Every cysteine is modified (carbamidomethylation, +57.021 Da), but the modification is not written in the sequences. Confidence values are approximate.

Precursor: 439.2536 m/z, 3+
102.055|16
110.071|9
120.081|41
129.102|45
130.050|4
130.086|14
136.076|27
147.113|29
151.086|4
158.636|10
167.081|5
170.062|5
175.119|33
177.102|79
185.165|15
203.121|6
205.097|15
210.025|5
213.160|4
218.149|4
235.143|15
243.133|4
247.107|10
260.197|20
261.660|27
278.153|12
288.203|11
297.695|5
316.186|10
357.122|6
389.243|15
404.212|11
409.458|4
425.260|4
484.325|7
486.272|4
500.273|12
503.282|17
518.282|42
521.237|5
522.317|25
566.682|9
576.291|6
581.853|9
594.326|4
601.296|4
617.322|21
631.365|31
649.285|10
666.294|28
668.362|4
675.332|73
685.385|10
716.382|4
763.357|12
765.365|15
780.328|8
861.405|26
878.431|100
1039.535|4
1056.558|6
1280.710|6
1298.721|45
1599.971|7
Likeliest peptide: KKLEGELEELK
Conf.: 0.99
Modifications: none | Chemical formula: C58H102N14O20 | Precursor mass error: -0.4 ppm | Explained intensity: 24% | Cleavages seen: 7 of 10 | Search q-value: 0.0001 | Protein match: Myosin-14 (MYH14, Q7Z406) | Organism: Homo sapiens | Order not fixed by the main ion series: L3-E6
Assignments: {"102.06": "E immonium", "129.10": "b2++", "130.09": "y1-NH3", "147.11": "y1", "260.20": "y2", "316.19": "y5++", "389.24": "y3", "500.27": "y4-H2O", "518.28": "y4", "594.33": "y10++", "631.37": "y5", "668.36": "b6-NH3", "685.39": "b6", "1039.54": "b9-NH3", "1056.56": "b9"}

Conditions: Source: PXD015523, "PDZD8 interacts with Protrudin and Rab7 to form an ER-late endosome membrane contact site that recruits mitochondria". Organism(s): Homo sapiens. Recorded for this sample: strain: HCT116; material: cells; treatment: DSP crosslinking; extract: immunoprecipitation, on-bead tryptic digest. Cleaved with trypsin. Instrument = Q Exactive Plus. Note that fragments of known charge are reported as if singly charged.